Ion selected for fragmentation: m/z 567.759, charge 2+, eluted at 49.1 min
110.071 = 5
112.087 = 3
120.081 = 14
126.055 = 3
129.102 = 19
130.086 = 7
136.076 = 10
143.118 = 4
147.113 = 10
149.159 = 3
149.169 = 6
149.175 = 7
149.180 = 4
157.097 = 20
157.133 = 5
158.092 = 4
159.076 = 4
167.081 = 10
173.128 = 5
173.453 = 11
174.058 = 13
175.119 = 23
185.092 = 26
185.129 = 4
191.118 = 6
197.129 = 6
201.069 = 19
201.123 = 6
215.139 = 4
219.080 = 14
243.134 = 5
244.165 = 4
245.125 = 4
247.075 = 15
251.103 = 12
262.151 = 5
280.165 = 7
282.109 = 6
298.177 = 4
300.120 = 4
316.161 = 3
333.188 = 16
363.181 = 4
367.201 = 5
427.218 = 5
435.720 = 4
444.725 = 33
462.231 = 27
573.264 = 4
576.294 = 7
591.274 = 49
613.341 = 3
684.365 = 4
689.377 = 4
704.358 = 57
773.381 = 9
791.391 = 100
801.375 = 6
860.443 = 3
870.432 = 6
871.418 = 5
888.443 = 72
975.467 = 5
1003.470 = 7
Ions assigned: 791.391 = y7 | 888.443 = y8 | 704.358 = y6 | 591.274 = y5 | 444.725 = y8++ | 462.231 = y4 | 185.092 = internal PS | 175.119 = y1 | 157.097 = internal PS-CO | 333.188 = y3 | 247.075 = b2 | 219.080 = a2 | 167.081 = internal PS-H2O | 773.381 = y7-H2O | 280.165 = internal PSL-H2O | 1003.470 = y9 | 201.123 = internal SL | 870.432 = y8-H2O | 282.109 = internal DPS-H2O | 243.134 = internal LE | 262.151 = y2 | 173.128 = internal SL-CO | 427.218 = internal PSLE | 871.418 = y8-NH3 | 435.720 = y8-H2O++ | 298.177 = internal PSL | 245.125 = y2-NH3 | 158.092 = y1-NH3 | 159.076 = internal AS | 300.120 = internal DPS | 573.264 = y5-H2O | 215.139 = internal LE-CO | 316.161 = y3-NH3 | 112.087 = immonium R-NH3
Interpretation: MDPSLEEASR [confident]
PTMs: none | Chemical formula: C45H75N13O19S | Explained intensity: 73% | Bond coverage: 9 of 9 | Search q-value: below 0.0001 | Species: Fusobacterium nucleatum | Precursor neutral mass: 1133.503 Da

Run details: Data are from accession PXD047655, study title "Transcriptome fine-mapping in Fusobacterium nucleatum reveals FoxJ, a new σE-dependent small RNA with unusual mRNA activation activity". The biological material was derived from Fusobacterium nucleatum subsp. nucleatum ATCC 23726. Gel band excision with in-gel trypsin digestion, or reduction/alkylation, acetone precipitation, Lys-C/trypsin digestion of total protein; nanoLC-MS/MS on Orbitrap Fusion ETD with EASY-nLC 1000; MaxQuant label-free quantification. Sample conditions: strain: ATCC 23726; material: cells; genome: NZ_CP028109.1. Proteins were digested with trypsin. MS/MS on Orbitrap Fusion, fragmentation by HCD.